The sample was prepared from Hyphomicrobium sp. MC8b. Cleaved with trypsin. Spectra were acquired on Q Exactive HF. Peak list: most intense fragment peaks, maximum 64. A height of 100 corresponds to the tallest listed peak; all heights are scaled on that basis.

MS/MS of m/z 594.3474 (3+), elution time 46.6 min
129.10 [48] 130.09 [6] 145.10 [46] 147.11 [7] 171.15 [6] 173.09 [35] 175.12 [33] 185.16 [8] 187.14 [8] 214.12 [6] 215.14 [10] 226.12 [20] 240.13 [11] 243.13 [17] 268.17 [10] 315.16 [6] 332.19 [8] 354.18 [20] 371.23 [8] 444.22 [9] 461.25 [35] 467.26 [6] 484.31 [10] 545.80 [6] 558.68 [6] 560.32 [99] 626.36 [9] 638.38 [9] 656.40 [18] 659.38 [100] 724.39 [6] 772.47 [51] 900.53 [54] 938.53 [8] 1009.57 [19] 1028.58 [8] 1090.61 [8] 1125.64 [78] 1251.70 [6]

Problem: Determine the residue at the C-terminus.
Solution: Arginine, symbol R.

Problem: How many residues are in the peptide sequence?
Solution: The peptide has 17 residues.

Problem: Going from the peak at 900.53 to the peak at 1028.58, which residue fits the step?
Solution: For a gap of 128.05, the match is glutamine (Q), with residue mass 128.06.

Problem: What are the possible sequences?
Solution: ATIEKLPQGAIVVNTAR - firm, 99%

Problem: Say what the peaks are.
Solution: a2+ 145.10, b2+ 173.09, y1+ 175.12, internal TI-CO 187.14, internal VN 214.12, internal TI 215.14, internal PQ 226.12, internal IE 243.13, b3-H2O+ 268.17, internal PQGA 354.18, internal IEK 371.23, y4-NH3+ 444.22, y4+ 461.25, internal PQGAI 467.26, internal IEKL 484.31, y5+ 560.32, b6-H2O+ 638.38, b6+ 656.40, y6+ 659.38, y7+ 772.47, y9+ 900.53, b9+ 938.53, b10+ 1009.57, y10+ 1028.58, y11+ 1125.64

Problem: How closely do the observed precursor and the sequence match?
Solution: Compared with the calculated m/z (594.3475), the error amounts to -0.2 ppm.

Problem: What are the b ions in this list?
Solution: b2, b6, b9 and b10.